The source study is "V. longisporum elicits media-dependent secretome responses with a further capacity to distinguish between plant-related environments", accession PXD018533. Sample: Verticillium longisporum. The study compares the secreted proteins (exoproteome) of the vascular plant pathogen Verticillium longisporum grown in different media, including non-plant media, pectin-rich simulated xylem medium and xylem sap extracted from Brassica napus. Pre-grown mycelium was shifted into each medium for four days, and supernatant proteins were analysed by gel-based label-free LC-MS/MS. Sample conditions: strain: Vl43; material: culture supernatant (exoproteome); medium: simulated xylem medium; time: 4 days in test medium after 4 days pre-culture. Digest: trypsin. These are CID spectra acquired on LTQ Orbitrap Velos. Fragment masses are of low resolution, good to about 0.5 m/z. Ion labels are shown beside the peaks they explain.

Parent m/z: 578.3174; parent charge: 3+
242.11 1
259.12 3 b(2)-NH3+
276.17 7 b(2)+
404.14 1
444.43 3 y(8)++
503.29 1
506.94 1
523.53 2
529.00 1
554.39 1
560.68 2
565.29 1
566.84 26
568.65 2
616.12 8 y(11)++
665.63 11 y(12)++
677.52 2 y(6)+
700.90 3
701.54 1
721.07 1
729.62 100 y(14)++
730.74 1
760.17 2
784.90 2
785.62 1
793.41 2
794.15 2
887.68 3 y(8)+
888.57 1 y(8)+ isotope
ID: FQGAVTNKPLGVTSWK, probability 0.99
Molecular formula: C80H125N21O22; Monoisotopic mass: 1731.9308 Da; Precursor mass error: -0.3 ppm; Cleavages seen: 5 of 15; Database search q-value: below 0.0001; Protein: Carboxylic ester hydrolase (BN1708_010255, A0A0G4KPQ8); Residues: 35-50; Organism: Verticillium longisporum; Observed mass: 1731.930 Da; Order not shown by the fragments: F1-Q2, G3-A4, T6-K8, P9-L10, G11-K16